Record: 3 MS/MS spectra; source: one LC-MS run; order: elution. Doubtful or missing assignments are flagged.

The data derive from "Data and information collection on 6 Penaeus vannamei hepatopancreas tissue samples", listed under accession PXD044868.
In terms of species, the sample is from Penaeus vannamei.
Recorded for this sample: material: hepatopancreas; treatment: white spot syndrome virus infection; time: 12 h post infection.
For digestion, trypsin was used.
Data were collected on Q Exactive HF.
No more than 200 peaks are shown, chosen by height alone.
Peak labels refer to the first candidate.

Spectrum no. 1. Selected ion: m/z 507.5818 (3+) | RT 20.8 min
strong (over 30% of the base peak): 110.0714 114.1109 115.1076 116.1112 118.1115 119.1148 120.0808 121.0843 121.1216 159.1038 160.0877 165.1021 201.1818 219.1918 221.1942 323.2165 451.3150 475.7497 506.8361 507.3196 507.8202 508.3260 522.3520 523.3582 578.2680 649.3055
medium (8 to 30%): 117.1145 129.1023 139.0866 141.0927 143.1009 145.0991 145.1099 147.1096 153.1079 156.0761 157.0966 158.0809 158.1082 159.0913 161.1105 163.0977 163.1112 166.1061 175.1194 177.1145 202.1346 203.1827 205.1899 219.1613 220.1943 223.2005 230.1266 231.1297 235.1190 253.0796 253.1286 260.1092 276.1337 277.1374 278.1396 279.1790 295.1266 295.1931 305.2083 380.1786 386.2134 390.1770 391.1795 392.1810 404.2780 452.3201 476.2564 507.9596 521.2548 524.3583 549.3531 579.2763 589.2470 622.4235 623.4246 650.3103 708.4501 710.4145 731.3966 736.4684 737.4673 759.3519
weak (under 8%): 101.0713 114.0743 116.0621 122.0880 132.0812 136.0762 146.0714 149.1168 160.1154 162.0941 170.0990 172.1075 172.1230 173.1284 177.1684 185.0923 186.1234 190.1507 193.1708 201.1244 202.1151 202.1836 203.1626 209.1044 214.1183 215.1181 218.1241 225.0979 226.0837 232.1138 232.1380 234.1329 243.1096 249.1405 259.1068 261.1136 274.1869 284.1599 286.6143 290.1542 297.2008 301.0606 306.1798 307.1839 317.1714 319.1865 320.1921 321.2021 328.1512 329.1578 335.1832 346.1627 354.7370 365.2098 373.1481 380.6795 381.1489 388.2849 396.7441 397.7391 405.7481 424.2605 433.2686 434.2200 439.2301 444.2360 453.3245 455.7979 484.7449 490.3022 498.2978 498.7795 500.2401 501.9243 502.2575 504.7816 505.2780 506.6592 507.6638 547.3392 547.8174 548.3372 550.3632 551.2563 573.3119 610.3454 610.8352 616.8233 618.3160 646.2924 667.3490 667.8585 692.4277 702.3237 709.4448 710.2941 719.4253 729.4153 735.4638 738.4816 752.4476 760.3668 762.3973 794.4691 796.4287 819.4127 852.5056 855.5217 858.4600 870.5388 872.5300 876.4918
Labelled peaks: y1 (175.1194), y2 (274.1869), y3 (434.2200), y4 (521.2548), y5 (578.2680), y6 (649.3055), y7 (762.3973), y8 (819.4127), b2 (209.1044), b3 (346.1627), b5 (589.2470), b5++ (295.1266), b6 (702.3237), b7 (759.3519), b7++ (380.1786), b3-H2O (328.1512), b5-NH3++ (286.6143), Imm-Q (101.0713), Imm-H (110.0714), tag reporter (114.1109), tag reporter (115.1076), tag reporter (116.1112), tag reporter (117.1145), tag reporter (118.1115), tag reporter (119.1148), tag reporter (121.1216), b7++ 13C (380.6795), y5 13C (579.2763), y6 13C (650.3103)
Candidate sequences:
* AHHQDLGLAGSC(+57.02)VR (good, 90%)
Source protein: Collagen IV NC1 domain-containing protein (C7M84_013054, A0A3R7QIQ8) | Protein positions: 323-336 | Taxon: Penaeus vannamei | Observed mass: 1519.724 Da

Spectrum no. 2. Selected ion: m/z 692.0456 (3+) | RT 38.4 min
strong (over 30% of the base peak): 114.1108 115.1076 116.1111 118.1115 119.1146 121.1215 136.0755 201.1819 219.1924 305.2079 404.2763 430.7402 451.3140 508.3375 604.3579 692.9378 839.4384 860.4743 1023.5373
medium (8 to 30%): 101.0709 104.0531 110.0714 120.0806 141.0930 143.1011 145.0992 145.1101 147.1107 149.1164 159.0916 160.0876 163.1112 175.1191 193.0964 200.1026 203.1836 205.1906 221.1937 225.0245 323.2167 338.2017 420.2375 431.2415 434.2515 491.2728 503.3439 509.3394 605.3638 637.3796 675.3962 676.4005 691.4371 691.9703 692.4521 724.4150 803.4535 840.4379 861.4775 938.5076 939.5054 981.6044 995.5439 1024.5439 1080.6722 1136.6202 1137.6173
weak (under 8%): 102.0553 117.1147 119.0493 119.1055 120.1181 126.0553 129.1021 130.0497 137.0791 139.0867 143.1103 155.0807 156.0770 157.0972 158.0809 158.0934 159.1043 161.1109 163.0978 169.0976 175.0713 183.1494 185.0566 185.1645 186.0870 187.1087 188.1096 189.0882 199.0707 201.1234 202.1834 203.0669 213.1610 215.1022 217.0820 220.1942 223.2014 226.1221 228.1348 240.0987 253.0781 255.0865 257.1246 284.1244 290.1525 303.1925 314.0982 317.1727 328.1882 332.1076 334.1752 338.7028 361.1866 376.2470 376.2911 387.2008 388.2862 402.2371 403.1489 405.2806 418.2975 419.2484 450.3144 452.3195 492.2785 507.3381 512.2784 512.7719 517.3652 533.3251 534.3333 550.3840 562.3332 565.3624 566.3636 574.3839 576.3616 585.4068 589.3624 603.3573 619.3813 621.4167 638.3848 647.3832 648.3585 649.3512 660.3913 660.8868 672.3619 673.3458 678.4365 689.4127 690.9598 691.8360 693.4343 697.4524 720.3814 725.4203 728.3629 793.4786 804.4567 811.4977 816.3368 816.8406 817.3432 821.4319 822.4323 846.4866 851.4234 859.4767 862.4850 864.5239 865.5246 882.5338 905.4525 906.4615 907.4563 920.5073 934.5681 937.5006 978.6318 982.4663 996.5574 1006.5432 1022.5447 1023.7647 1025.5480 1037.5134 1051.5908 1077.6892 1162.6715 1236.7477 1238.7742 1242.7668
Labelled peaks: y1 (451.3140), y2 (508.3375), y3 (637.3796), y4 (724.4150), y5 (839.4384), y6 (938.5076), y7 (1051.5908), b1 (420.2375), b2 (491.2728), b3 (604.3579), b4 (675.3962), b5 (803.4535), b6 (860.4743), b7 (1023.5373), b8 (1136.6202), y5-H2O (821.4319), a3 (576.3616), a7 (995.5439), internal QG-CO (158.0934), internal DS-CO (175.0713), internal DS-H2O (185.0566), internal IV-CO (185.1645), internal QG (186.0870), internal VD-CO (187.1087), internal SE-CO (189.0882), internal SE-H2O (199.0707), internal AQ (200.1026), internal DS (203.0669), internal IV (213.1610), internal VD (215.1022), internal SE (217.0820), internal AQG (257.1246), internal DSE-H2O (314.0982), internal IVD (328.1882), internal DSE (332.1076), internal GYI (334.1752), Imm-Q (101.0709), Imm-E (102.0553), Imm-Y (136.0755), tag reporter (114.1108), tag reporter (115.1076), tag reporter (116.1111), tag reporter (117.1147), tag reporter (118.1115), tag reporter (119.1055), tag reporter (119.1146), tag reporter (120.1181), tag reporter (121.1215), Imm-Y 13C (137.0791), y1 13C (452.3195), b2 13C (492.2785), y2 13C (509.3394), b3 13C (605.3638), y3 13C (638.3848), b4 13C (676.4005), y4 13C (725.4203), b5 13C (804.4567), y5-H2O 13C (822.4323), y5 13C (840.4379), b6 13C (861.4775), b6 13C2 (862.4850), y6 13C (939.5054), b7 13C (1024.5439), b7 13C2 (1025.5480), b8 13C (1137.6173)
Candidate sequences:
* (+304.21)-DAIAQGYIVDSEGK(+304.21) (fair, 75%)
Observed mass: 2073.115 Da

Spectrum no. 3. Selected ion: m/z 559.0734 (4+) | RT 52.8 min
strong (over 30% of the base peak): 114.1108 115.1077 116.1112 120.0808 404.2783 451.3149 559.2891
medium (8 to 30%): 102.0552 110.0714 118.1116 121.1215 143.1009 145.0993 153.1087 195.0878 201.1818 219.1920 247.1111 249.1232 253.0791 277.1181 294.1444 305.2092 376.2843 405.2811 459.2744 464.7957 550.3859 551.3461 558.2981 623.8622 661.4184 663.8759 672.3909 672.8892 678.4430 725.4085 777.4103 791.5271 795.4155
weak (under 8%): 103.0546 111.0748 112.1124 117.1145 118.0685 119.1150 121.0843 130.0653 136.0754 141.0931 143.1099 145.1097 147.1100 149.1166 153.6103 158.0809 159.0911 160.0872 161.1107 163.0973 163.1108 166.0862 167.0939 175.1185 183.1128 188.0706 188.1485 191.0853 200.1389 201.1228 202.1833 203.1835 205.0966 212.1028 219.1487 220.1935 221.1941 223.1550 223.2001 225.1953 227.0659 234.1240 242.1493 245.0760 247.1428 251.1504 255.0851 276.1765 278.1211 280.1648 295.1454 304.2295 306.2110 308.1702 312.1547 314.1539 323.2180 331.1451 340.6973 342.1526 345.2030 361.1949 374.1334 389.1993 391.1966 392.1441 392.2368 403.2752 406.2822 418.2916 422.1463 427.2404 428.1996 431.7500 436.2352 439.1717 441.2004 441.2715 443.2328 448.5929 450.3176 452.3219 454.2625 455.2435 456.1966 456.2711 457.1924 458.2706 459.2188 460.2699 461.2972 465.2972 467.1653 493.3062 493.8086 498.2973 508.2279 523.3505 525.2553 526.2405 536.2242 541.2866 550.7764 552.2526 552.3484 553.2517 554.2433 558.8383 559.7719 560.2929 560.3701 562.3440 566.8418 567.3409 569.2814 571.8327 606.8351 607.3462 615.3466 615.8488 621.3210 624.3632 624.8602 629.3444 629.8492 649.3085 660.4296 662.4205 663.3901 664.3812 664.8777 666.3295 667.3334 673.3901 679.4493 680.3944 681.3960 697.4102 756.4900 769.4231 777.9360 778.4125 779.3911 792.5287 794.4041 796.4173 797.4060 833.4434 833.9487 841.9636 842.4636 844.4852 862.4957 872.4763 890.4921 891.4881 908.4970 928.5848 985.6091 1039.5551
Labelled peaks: y1 (451.3149), y2 (550.3859), y3 (678.4430), y4 (791.5271), y5 (928.5848), y5++ (464.7957), y6 (985.6091), y6++ (493.3062), y7++ (566.8418), y8++ (623.8622), y9++ (672.3909), y9+++ (448.5929), y12++ (841.9636), b1 (404.2783), b2 (551.3461), b3 (680.3944), b4 (777.4103), b5 (890.4921), y3-H2O (660.4296), y3-NH3 (661.4184), y8-NH3++ (615.3466), y9-NH3++ (663.8759), b5-H2O (872.4763), b12-H2O++ (833.4434), a1 (376.2843), a2 (523.3505), a5 (862.4957), internal GH-CO (167.0939), internal GH (195.0878), internal FG (205.0966), internal PN (212.1028), internal HI-CO (223.1550), internal ED(-18.01) (227.0659), internal IQ (242.1493), internal FE-CO (249.1232), internal HI (251.1504), internal FE (277.1181), internal GHI (308.1702), internal FGH (342.1526), internal FED(-18.01) (374.1334), internal NFGH (456.1966), internal PNFGH (553.2517), internal PNFGHI (666.3295), Imm-E (102.0552), Imm-H (110.0714), tag ion (305.2092), tag reporter (114.1108), tag reporter (115.1077), tag reporter (116.1112), tag reporter (117.1145), tag reporter (118.1116), tag reporter (119.1150), tag reporter (121.1215), Imm-H 13C (111.0748), internal FE 13C (278.1211), tag ion 13C (306.2110), b1 13C (405.2811), b1 13C2 (406.2822), y1 13C (452.3219), y5++ 13C (465.2972), y6++ 13C (493.8086), b2 13C (552.3484), y7++ 13C (567.3409), y8-NH3++ 13C (615.8488), y8++ 13C (624.3632), y8++ 13C2 (624.8602), y3-NH3 13C (662.4205), y9-NH3++ 13C (664.3812), y9-NH3++ 13C2 (664.8777), internal PNFGHI 13C (667.3334), y9++ 13C (672.8892), y9++ 13C2 (673.3901), y3 13C (679.4493), b3 13C (681.3960), b4 13C (778.4125), y4 13C (792.5287), b12-H2O++ 13C (833.9487), y12++ 13C (842.4636), b5 13C (891.4881)
Candidate sequences:
* (+304.21)-VFED(-18.01)LPNFGHIQVK(+304.21) (good, 85%)
Observed mass: 2232.264 Da